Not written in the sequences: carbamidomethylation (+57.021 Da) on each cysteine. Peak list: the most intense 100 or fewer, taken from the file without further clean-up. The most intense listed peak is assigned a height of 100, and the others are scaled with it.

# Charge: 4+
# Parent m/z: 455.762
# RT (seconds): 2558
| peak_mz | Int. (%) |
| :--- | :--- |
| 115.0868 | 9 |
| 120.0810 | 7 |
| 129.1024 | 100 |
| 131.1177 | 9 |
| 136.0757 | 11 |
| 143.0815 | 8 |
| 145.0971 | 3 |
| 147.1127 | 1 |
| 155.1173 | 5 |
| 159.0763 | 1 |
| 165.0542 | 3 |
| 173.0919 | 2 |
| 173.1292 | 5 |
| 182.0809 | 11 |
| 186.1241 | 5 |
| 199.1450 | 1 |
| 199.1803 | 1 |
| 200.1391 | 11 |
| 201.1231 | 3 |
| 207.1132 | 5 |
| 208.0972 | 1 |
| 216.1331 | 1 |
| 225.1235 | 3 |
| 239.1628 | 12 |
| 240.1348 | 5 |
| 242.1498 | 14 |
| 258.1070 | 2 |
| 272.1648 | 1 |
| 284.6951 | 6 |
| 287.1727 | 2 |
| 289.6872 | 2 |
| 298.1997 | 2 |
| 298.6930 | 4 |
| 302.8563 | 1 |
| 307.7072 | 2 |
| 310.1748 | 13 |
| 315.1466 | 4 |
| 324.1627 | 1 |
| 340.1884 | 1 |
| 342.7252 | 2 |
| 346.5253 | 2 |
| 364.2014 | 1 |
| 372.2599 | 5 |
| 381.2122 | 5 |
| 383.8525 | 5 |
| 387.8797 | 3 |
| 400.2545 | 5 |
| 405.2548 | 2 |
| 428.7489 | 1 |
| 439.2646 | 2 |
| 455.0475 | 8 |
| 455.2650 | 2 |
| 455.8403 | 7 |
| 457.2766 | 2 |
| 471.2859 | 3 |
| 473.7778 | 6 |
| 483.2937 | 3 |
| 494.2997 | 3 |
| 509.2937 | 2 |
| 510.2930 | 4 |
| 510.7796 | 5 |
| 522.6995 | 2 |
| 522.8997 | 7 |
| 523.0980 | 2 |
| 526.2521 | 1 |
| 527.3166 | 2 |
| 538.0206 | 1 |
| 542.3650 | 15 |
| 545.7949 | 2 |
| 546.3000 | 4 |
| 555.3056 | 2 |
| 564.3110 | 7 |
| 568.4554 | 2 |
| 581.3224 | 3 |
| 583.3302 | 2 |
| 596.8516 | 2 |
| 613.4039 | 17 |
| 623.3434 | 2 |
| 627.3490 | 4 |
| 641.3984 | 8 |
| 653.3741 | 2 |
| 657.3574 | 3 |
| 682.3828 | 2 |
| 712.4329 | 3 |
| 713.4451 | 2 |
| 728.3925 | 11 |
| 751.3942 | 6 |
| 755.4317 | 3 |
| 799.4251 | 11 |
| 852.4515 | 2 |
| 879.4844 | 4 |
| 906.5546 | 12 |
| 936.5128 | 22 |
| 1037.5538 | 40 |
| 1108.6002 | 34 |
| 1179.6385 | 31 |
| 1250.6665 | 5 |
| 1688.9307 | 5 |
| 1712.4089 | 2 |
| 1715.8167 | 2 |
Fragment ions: 136.0757: imm(Y), 182.0809: y1, 225.1235: b2-NH3, 242.1498: b2, 287.1727: internal TGK, 310.1748: y2, 346.5253: y9+++, 381.2122: y3, 400.2545: internal KSLA, 439.2646: b4-H2O, 457.2766: internal QKSL, 494.2997: y4, 545.7949: y10-H2O++, 581.3224: y11-H2O++, 613.4039: a6, 623.3434: y5, 641.3984: b6, 682.3828: y13++, 712.4329: b7, 751.3942: y6, 879.4844: y7, 936.5128: y8, 1037.5538: y9, 1108.6002: y10, 1179.6385: y11, 1250.6665: y12, 1688.9307: y16-H2O
Likeliest peptide: LQKSLAAATGKQELAKY [confident]
Formula: C81H138N22O25 | Theoretical neutral mass: 1819.0203 Da | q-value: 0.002 | Protein's organism: Mus musculus | Measured neutral mass: 1819.019 Da

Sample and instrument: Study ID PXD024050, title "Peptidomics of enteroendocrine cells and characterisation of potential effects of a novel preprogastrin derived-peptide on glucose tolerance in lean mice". This one is from Mus musculus. Undigested sample; no protease applied. Which instrument? Q Exactive.